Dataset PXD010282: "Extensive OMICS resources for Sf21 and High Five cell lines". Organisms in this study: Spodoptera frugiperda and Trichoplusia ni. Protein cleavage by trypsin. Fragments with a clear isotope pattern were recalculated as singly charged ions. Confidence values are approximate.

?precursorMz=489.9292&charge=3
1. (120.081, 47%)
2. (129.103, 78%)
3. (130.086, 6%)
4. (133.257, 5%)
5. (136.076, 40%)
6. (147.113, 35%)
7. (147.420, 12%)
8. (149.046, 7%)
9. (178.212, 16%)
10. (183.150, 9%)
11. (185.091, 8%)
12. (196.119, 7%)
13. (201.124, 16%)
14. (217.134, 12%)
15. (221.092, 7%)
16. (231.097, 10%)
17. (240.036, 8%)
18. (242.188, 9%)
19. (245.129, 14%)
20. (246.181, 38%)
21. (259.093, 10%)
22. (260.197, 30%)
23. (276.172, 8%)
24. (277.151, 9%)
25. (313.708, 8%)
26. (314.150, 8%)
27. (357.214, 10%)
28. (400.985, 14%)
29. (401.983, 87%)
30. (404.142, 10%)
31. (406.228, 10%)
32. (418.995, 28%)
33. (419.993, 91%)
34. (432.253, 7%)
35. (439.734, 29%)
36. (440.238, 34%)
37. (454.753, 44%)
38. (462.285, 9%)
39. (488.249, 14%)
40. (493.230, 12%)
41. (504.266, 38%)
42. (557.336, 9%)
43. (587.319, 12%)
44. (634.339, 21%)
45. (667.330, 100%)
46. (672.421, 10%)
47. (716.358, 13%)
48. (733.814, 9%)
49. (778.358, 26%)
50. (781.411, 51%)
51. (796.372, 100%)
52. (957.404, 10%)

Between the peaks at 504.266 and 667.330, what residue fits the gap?
The distance between the peaks is 163.064, which fits the residue mass of tyrosine (Y), 163.063.

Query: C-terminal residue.
K, that is, lysine.

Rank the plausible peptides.
IKFPSVEYEEVK (prob. 99%)

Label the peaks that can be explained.
796.372 = y6; 667.330 = y5; 129.103 = y1-H2O; 120.081 = immonium F; 136.076 = immonium Y; 246.181 = y2; 504.266 = y4; 147.113 = y1; 778.358 = y6-H2O; 357.214 = y3-H2O; 242.188 = b2; 130.086 = y1-NH3

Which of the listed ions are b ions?
b2.